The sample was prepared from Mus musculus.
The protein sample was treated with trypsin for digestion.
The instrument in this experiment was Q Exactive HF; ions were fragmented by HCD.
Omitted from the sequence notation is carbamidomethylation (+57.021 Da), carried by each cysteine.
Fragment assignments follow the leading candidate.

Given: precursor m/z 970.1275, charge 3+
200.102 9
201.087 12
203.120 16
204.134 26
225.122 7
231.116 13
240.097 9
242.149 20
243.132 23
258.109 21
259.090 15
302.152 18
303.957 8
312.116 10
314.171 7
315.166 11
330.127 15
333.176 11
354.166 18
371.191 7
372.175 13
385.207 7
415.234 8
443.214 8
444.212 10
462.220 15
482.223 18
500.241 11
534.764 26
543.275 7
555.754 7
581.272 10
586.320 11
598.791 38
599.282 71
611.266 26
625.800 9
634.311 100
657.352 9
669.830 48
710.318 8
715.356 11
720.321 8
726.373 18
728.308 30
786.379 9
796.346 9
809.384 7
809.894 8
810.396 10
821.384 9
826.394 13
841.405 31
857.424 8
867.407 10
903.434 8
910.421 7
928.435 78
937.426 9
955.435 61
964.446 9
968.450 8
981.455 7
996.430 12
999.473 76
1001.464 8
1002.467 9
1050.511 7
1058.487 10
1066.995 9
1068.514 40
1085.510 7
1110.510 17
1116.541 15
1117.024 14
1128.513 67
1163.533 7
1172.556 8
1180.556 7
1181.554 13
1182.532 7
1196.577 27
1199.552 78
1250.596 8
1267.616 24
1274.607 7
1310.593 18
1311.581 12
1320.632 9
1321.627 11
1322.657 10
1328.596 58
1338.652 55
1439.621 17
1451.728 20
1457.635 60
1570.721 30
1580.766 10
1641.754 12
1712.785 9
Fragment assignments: 204.134 -> y2, 333.176 -> y3, 462.220 -> y4, 599.282 -> y5, 841.405 -> y7, 928.435 -> y8, 999.473 -> y9, 500.241 -> y9++, 1128.513 -> y10, 1199.552 -> y11, 1328.596 -> y12, 1457.635 -> y13, 1570.721 -> y14, 1641.754 -> y15, 821.384 -> y15++, 1712.785 -> y16, 1085.510 -> y20++, 225.122 -> b2, 354.166 -> b3, 482.223 -> b4, 611.266 -> b5, 826.394 -> b7, 955.435 -> b8, 1068.514 -> b9, 534.764 -> b9++, 1196.577 -> b10, 598.791 -> b10++, 1267.616 -> b11, 634.311 -> b11++, 1338.652 -> b12, 669.830 -> b12++, 1451.728 -> b13, 726.373 -> b13++, 1580.766 -> b14, 315.166 -> y3-H2O, 444.212 -> y4-H2O, 581.272 -> y5-H2O, 710.318 -> y6-H2O, 910.421 -> y8-H2O, 981.455 -> y9-H2O, 1110.510 -> y10-H2O, 555.754 -> y10-H2O++, 1181.554 -> y11-H2O, 1182.532 -> y11-NH3, 1310.593 -> y12-H2O, 1311.581 -> y12-NH3, 1439.621 -> y13-H2O, 720.321 -> y13-H2O++, 937.426 -> b8-H2O, 1050.511 -> b9-H2O, 1250.596 -> b11-NH3, 625.800 -> b11-NH3++, 1320.632 -> b12-H2O, 1321.627 -> b12-NH3, 964.446 -> precursor-NH3+++, 200.102 -> internal-QA, 201.087 -> internal-EA, 240.097 -> internal-EQ-H2O, 242.149 -> internal-LQ, 243.132 -> internal-IE, 258.109 -> internal-EQ, 259.090 -> internal-EE, 312.116 -> internal-EEA-H2O, 314.171 -> internal-ALE, 330.127 -> internal-EEA, 371.191 -> internal-IEQ, 372.175 -> internal-LEE, 385.207 -> internal-AALE, 443.214 -> internal-ALEE
Peptide: [-17.0265]-QIEQEKSELQAALEEAEASLEHEEGK (firm, 99%)
Calculated mass: 2907.3622 Da
Matched intensity: 83%
Cleavages seen: 22 of 25
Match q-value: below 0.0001
Species: Mus musculus